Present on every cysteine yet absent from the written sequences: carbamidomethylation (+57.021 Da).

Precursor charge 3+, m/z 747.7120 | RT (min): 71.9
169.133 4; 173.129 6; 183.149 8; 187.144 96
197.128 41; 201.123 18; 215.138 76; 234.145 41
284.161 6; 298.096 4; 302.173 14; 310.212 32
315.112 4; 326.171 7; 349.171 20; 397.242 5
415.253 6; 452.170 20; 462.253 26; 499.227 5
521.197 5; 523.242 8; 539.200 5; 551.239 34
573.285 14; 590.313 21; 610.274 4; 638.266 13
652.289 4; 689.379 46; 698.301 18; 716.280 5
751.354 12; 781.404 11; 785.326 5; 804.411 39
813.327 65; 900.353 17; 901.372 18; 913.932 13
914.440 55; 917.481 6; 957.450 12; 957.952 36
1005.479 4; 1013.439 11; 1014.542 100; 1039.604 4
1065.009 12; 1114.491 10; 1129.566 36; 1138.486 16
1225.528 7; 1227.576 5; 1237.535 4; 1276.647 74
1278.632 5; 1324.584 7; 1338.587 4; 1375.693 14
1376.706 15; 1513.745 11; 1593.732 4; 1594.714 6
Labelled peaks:
| m/z | ion |
|---|---|
| 234.15 | y2 +SK |
| 349.17 | y3 +D |
| 462.25 | y4 +L |
| 590.31 | y5 +Q |
| 689.38 | y6 +V |
| 804.41 | y7 +D |
| 917.48 | y8 +L |
| 1014.54 | y9 +P |
| 1129.57 | y10 +D |
| 1276.65 | y11 +F |
| 1375.69 | y12 +V |
| 913.93 | y16 2+ |
| 957.45 | y17 2+ +S |
| 215.14 | b2 +IT |
| 415.25 | b4 +IS |
| 1227.58 | b11 |
| 573.29 | y5-NH3 |
| 1005.48 | y18-NH3 2+ |
| 197.13 | b2-H2O |
| 310.21 | b3-H2O |
| 397.24 | b4-H2O |
| 187.14 | a2 |
| 173.13 | IS-CO internal |
| 201.12 | IS internal |
| 298.10 | CH internal |
| 315.11 | PGC internal |
| 326.17 | DPL internal |
| 452.17 | PGCH internal |
| 499.23 | HVFD internal |
| 551.24 | PGCHV internal |
| 698.30 | PGCHVF internal |
| 1376.71 | y12 iso1 |
Ranked matches:
1. ITISPGCHVFDPLDVQLDSK (high)
Elemental formula: C99H157N25O32S | Matched intensity: 68% | Protein's organism: Sordaria macrospora | Observed mass: 2240.114 Da | Order taken from the database: I1-T2, P5-H8, S19-K20

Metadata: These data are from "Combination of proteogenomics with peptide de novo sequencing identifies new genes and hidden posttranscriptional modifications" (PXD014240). Taxon: Sordaria macrospora. Proteins were cut into peptides with trypsin.